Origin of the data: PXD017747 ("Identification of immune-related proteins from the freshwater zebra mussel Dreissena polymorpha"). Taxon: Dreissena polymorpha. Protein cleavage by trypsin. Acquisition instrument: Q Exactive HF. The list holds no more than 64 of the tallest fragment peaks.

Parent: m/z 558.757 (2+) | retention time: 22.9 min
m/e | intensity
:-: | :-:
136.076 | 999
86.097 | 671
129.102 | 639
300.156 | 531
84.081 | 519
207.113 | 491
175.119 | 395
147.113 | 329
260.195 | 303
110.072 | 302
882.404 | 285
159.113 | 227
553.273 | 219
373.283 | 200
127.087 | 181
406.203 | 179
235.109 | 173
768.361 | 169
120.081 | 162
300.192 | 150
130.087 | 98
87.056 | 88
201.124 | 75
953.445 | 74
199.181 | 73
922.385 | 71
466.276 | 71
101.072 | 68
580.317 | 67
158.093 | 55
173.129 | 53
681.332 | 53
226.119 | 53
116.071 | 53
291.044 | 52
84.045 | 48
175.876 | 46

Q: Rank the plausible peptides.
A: YANSQFSSGR (99%)

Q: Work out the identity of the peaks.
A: 175.119 is y1 +R | 406.203 is y4 +SSG | 553.273 is y5 +F | 681.332 is y6 +Q | 768.361 is y7 +S | 882.404 is y8 +N | 953.445 is y9 +A | 235.109 is b2 +YA | 158.093 is y1-NH3 | 207.113 is a2 | 84.045 is immonium Q-NH3 | 87.056 is immonium N | 101.072 is immonium Q | 120.081 is immonium F | 136.076 is immonium Y